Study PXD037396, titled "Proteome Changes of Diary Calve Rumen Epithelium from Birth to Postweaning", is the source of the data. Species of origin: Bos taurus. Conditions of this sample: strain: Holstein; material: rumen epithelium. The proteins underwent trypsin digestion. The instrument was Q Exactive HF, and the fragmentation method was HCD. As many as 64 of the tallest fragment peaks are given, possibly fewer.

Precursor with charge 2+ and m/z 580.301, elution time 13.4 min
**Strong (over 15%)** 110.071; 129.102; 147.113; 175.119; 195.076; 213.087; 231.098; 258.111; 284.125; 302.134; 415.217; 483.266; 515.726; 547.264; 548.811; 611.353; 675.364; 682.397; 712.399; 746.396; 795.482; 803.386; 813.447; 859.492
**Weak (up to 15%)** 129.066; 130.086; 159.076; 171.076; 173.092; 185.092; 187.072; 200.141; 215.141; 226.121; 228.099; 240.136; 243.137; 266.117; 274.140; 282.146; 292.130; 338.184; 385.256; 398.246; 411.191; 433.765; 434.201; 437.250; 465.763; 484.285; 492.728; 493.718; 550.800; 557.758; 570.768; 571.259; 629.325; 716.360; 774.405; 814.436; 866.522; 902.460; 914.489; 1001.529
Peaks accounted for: 175.119 is y1 | 385.256 is y3 | 611.353 is y5 | 712.399 is y6 | 813.447 is y7 | 914.489 is y8 | 1001.529 is y9 | 159.076 is b2 | 228.099 is b3-H2O
Best match: ASSTTTPEPIR
Chance of being right: 99%
Not ruled out: nothing close
Modifications: none
Formula: C48H82N14O19
Calculated monoisotopic mass: 1158.5881 Da
Explained intensity: 17%
Cleavages seen: 7 of 10
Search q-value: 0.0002
Neutral mass: 1158.587 Da
Residues whose order the peaks leave open: A1-S2, P7-E8, P9-I10